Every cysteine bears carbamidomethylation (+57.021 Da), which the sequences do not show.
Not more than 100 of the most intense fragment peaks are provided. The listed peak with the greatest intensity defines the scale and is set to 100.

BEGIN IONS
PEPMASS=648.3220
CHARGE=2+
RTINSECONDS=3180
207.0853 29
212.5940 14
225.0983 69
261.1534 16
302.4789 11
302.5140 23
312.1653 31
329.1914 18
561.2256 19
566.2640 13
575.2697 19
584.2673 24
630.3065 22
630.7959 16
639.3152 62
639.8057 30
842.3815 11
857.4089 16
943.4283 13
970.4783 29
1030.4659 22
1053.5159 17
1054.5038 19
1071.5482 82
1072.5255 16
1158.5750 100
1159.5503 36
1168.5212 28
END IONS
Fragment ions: y2 (261.1534), y7 (857.4089), y8 (970.4783), y9 (1071.5482), y10 (1158.5750), b2 (225.0983), b10++ (575.2697), y9-H2O (1053.5159), y9-NH3 (1054.5038), b2-H2O (207.0853), b10-H2O++ (566.2640), parent-H2O++ (639.3152), parent-NH3++ (639.8057)
Suggested sequence: HSTIFENLANK and a sodium ion in place of a proton (+21.982 Da), position not fixed by the fragments - very likely, 90%
Protein: Serotransferrin (TF, P02787); Organism: Homo sapiens; Observed mass: 1294.629 Da

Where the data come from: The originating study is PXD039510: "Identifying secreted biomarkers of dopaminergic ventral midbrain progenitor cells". Sample organism: Homo sapiens. Enzyme used for proteolysis: trypsin. Peptide fragmentation: HCD.